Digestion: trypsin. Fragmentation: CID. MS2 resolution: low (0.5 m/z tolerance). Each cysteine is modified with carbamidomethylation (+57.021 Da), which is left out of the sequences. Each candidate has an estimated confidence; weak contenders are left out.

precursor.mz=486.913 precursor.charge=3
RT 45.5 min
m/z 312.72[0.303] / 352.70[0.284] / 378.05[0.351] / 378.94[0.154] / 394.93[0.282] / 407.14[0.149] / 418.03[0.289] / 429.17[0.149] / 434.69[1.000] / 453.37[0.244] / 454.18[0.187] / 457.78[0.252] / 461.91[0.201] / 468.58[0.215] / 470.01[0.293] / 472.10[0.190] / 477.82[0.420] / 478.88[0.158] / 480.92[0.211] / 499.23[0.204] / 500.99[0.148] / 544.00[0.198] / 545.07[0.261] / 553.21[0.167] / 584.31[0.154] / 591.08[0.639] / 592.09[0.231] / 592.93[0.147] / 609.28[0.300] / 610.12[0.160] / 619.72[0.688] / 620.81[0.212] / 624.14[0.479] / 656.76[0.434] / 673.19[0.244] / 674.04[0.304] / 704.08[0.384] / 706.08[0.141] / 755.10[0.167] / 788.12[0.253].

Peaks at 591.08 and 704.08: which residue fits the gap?
Gap: 113.00 | Match: leucine or isoleucine (L/I) | Residue mass: 113.08

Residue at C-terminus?
K (lysine).

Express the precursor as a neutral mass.
Subtract 1.00728 from the m/z and multiply the result by 3: 1457.717 Da.

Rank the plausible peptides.
1) DRPALAMIEDAEK	0.99

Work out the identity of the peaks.
312.72 is b6^2+, 352.70 is y6^2+, 378.05 is b7^2+, 418.03 is y7^2+, 434.69 is b8^2+, 461.91 is y4, 480.92 is precursor-H2O^3+, 499.23 is b9^2+, 553.21 is b5, 591.08 is y5, 624.14 is b6, 656.76 is b12^2+, 704.08 is y6, 755.10 is b7

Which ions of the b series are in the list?
b5, b6, b7, b8, b9 and b12.